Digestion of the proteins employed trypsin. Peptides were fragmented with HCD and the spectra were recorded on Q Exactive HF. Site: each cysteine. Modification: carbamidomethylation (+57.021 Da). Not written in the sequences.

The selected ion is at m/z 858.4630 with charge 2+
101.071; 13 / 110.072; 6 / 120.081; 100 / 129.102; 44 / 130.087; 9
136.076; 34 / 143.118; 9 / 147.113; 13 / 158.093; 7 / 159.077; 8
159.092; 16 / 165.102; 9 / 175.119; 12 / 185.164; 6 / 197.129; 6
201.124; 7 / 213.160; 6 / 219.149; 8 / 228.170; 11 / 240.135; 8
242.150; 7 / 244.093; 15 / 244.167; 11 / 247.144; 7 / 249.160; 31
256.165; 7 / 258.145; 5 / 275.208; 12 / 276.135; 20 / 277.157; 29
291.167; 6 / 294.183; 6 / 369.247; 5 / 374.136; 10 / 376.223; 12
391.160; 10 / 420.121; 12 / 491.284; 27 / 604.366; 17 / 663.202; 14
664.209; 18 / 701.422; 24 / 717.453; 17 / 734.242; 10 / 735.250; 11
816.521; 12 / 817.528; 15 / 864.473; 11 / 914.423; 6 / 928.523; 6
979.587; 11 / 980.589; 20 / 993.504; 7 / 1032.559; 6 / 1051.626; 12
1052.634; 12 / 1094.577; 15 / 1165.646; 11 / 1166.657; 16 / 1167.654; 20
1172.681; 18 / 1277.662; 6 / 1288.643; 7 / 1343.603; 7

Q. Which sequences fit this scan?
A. YIVFVTEYPLTVSGK (prob. 0.99)

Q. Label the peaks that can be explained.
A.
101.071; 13 ? / 110.072; 6 ? / 120.081; 100 Imm-F / 129.102; 44 y1-H2O / 130.087; 9 y1-NH3
136.076; 34 Imm-Y / 143.118; 9 ? / 147.113; 13 y1 / 158.093; 7 ? / 159.077; 8 ?
159.092; 16 ? / 165.102; 9 ? / 175.119; 12 ? / 185.164; 6 ? / 197.129; 6 ?
201.124; 7 ? / 213.160; 6 ? / 219.149; 8 ? / 228.170; 11 ? / 240.135; 8 ?
242.150; 7 ? / 244.093; 15 ? / 244.167; 11 ? / 247.144; 7 ? / 249.160; 31 a2
256.165; 7 ? / 258.145; 5 ? / 275.208; 12 ? / 276.135; 20 ? / 277.157; 29 b2
291.167; 6 y3 / 294.183; 6 ? / 369.247; 5 ? / 374.136; 10 ? / 376.223; 12 b3
391.160; 10 ? / 420.121; 12 ? / 491.284; 27 y5 / 604.366; 17 y6 / 663.202; 14 ?
664.209; 18 ? / 701.422; 24 y7 / 717.453; 17 ? / 734.242; 10 ? / 735.250; 11 ?
816.521; 12 ? / 817.528; 15 ? / 864.473; 11 y8 / 914.423; 6 ? / 928.523; 6 ?
979.587; 11 ? / 980.589; 20 ? / 993.504; 7 ? / 1032.559; 6 ? / 1051.626; 12 ?
1052.634; 12 ? / 1094.577; 15 y10 / 1165.646; 11 ? / 1166.657; 16 ? / 1167.654; 20 ?
1172.681; 18 ? / 1277.662; 6 ? / 1288.643; 7 ? / 1343.603; 7 ?

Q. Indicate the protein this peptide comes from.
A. Medium-chain acyl-CoA ligase ACSF2, mitochondrial (ACSF2, A0A3Q2KMW6), residues 609 to 623.

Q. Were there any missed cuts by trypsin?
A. Zero missed sites.